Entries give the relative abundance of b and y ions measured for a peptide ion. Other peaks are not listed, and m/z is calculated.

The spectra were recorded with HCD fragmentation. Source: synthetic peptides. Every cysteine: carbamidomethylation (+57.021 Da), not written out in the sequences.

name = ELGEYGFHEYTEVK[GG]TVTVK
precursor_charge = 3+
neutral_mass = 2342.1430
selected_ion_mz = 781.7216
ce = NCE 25
m/e | Relative | annotation
---: | ---: | ---:
147.113 | 1800 | y1
243.134 | 3300 | b2
246.181 | 1400 | y2
300.155 | 800 | b3
347.229 | 2600 | y3
395.245 | 900 | y6++
429.198 | 700 | b4
444.779 | 1600 | y7++
446.297 | 1100 | y4
509.301 | 300 | y8++
547.345 | 3601 | y5
559.824 | 700 | y9++
641.356 | 300 | y10++
728.307 | 200 | b12++
774.407 | 2300 | y12++
789.483 | 4599 | y6
847.941 | 1100 | y13++
876.452 | 4799 | y14++
888.551 | 2300 | y7
957.983 | 5898 | y15++
1017.594 | 1400 | y8
1022.505 | 1100 | y16++
1051.016 | 9999 | y17++
1107.557 | 500 | y18++
1118.642 | 1500 | y9
1225.516 | 300 | b10
1281.705 | 800 | y10
1410.747 | 600 | y11
1455.606 | 300 | b12
1554.675 | 400 | b13
END

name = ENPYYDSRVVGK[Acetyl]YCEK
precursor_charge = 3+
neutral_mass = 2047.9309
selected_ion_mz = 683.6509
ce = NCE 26
m/e | Relative | annotation
---: | ---: | ---:
147.113 | 200 | y1
244.093 | 900 | b2
504.209 | 100 | b4
599.249 | 200 | y4
634.327 | 2300 | y10++
691.840 | 2400 | y11++
769.355 | 100 | y5
773.372 | 5097 | y12++
826.376 | 800 | y6
854.904 | 2600 | y13++
903.430 | 9999 | y14++
925.445 | 300 | y7
1024.513 | 100 | y8
END

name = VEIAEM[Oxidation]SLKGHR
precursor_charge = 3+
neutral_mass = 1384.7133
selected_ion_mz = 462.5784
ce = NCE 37
m/e | Relative | annotation
---: | ---: | ---:
175.119 | 7597 | y1
229.118 | 9501 | b2
249.151 | 400 | y4++
305.693 | 300 | y5++
312.178 | 1800 | y2
342.202 | 200 | b3
349.209 | 1000 | y6++
369.199 | 9999 | y3
422.727 | 3100 | y7++
487.248 | 2300 | y8++
497.294 | 7997 | y4
522.766 | 6498 | y9++
579.308 | 1999 | y10++
610.378 | 3601 | y5
643.830 | 500 | y11++
697.410 | 7900 | y6
844.446 | 1899 | y7
973.488 | 1000 | y8
1044.526 | 1200 | y9
END

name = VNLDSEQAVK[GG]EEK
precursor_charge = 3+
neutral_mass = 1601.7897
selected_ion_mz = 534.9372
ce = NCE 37
m/e | Relative | annotation
---: | ---: | ---:
147.113 | 3601 | y1
214.119 | 5600 | b2
276.155 | 1600 | y2
327.203 | 600 | b3
405.198 | 2900 | y3
442.230 | 800 | b4
647.336 | 9999 | y4
658.304 | 800 | b6
746.404 | 5097 | y5
786.363 | 900 | b7
817.441 | 6601 | y6
945.500 | 1500 | y7
1074.543 | 600 | y8
1161.575 | 1100 | y9
1276.602 | 1300 | y10
END

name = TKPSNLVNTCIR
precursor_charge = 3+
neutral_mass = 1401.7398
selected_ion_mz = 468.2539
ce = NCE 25
m/e | Relative | annotation
---: | ---: | ---:
175.119 | 300 | y1
230.150 | 700 | b2
264.642 | 100 | b5++
275.144 | 100 | y4++
288.203 | 200 | y2
321.184 | 800 | b6++
332.166 | 300 | y5++
370.719 | 300 | b7++
448.234 | 700 | y3
528.278 | 1300 | b5
549.281 | 1400 | y4
587.306 | 600 | y10++
641.362 | 4599 | b6
663.324 | 9999 | y5
740.430 | 500 | b7
762.393 | 1100 | y6
END